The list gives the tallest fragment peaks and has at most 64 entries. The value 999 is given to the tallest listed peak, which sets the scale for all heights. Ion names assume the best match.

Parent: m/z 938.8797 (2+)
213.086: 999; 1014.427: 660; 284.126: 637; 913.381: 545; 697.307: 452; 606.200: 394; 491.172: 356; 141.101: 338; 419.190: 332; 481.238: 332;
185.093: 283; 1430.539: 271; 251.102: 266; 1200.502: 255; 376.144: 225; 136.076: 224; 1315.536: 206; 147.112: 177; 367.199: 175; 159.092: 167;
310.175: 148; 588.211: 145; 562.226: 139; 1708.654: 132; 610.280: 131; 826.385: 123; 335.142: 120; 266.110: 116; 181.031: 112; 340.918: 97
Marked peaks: [(213.086, "internal PD"), (1014.427, "y9"), (284.126, "b3"), (913.381, "y8"), (697.307, "y6"), (606.200, "internal PDYDD"), (491.172, "internal PDYD"), (141.101, "a2"), (481.238, "y4"), (185.093, "internal PD-CO"), (1430.539, "y12"), (1200.502, "y10"), (136.076, "Imm-Y"), (1315.536, "y11"), (147.112, "y1"), (367.199, "y3"), (159.092, "Imm-W"), (310.175, "y2"), (1708.654, "y14"), (610.280, "y5"), (266.110, "b3-H2O")]
Proposed sequence: APDYDDWTSESENGYK
Confidence: 99%
Modified residues: none
Share of listed intensity explained: 82%
Cleavages seen: 13 of 15
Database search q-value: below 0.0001
Protein match: Aspartate--ammonia ligase (asnA, Q04IJ8)
Position in protein: 215-230
Order not shown by the fragments: A1-P2, S9-E10

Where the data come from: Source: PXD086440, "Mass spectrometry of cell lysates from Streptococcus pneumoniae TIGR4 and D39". Species in the dataset: Streptococcus pneumoniae TIGR4 and Streptococcus pneumoniae D39. Cell lysates of Streptococcus pneumoniae strains TIGR4, a TIGR4 prp deletion mutant and D39 were fractionated by size-exclusion chromatography to identify an unknown protease. Protein bands from SDS-PAGE of the collected fractions were excised and identified by LC-MS/MS. Digest: trypsin. Instrument: Q Exactive HF.